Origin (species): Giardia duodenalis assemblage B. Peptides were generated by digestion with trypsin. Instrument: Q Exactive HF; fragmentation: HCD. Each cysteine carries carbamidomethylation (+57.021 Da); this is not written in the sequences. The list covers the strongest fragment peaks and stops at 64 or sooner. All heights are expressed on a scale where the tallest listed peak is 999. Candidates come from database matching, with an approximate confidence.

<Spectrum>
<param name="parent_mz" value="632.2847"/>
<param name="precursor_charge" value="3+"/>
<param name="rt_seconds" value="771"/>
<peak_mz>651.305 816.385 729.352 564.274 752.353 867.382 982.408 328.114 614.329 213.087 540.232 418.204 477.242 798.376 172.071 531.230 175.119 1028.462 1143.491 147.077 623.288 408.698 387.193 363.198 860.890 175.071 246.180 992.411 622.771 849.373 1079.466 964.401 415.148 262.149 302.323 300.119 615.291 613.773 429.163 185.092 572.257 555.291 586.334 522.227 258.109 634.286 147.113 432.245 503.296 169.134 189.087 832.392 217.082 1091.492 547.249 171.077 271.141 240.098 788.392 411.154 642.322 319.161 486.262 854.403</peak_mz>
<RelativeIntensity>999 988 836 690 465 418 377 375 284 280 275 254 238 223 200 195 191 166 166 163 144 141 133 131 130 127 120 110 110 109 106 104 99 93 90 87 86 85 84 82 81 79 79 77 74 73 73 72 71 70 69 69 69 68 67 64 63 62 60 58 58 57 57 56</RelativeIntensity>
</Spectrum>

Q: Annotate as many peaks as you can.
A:
175.119	y1
262.149	y2
363.198	y3
477.242	y4
564.274	y5
651.305	y6
752.353	y7
867.382	y8
982.408	y9
1079.466	y10
540.232	y10++
860.890	y16++
175.071	b2
418.204	b4
614.329	b6
729.352	b7
816.385	b8
408.698	b8++
1028.462	b10
1143.491	b11
622.771	b12++
547.249	y5-NH3
849.373	y8-H2O
964.401	y9-H2O
531.230	y10-H2O++
798.376	b8-H2O
613.773	b12-H2O++
147.077	a2
586.334	a6
788.392	a8
171.077	int(TS-H2O)
185.092	int(SP)
189.087	int(TS)
213.087	int(PD)
217.082	int(DT)
300.119	int(DSP)
328.114	int(PDD)
415.148	int(DSPD)
429.163	int(PDDT)

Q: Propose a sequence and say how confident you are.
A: SSSRPVDSPDDTSSNTSR
Confidence in the match: very high

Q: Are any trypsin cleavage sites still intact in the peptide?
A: It has none.

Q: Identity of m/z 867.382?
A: The identity of the m/z 867.382 peak is y8: the last 8 residues (DTSSNTSR), charge 1+.

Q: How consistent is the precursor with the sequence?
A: Taking 632.2840 as the calculated m/z, the error equals +1.2 ppm.

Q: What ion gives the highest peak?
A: It is y6 at m/z 651.305: the last 6 residues (SSNTSR), charge 1+.